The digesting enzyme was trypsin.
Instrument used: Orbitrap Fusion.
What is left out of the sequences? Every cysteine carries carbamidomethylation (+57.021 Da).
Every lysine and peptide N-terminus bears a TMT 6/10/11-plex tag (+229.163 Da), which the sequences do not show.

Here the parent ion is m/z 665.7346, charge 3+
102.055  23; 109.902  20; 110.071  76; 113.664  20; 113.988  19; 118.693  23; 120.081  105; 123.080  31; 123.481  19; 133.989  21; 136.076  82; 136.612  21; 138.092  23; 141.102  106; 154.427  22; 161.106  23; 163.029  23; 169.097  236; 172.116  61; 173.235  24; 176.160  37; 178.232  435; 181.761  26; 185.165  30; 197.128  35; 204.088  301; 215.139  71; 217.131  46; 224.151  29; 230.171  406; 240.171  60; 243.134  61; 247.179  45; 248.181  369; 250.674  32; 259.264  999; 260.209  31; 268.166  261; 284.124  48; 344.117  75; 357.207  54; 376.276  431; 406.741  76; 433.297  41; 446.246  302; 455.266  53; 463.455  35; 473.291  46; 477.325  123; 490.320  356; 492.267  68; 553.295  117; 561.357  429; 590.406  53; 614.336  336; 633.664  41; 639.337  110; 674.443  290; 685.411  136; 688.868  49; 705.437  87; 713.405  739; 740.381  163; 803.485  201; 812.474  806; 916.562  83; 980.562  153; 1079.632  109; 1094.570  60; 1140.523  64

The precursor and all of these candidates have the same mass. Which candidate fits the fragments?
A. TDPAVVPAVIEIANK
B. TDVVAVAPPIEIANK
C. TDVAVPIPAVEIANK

Select A (TDPAVVPAVIEIANK). Matched b and y ions: 12 for A, 8 for B and 7 for C.

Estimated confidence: 99%
Ion assignments:
immonium E 102.055
internal PA-28 141.102
internal PA 169.097
internal VP 197.128
internal IE-28 215.139
cleaved tag 230.171
internal IE 243.134
internal PAV 268.166
internal DPA 284.124
y1 376.276
b2 446.246
y2-17 473.291
y2 490.320
y3 561.357
b4 614.336
y4 674.443
a5 685.411
b5 713.405
y5 803.485
b6 812.474
y6 916.562
b8 980.562
b9 1079.632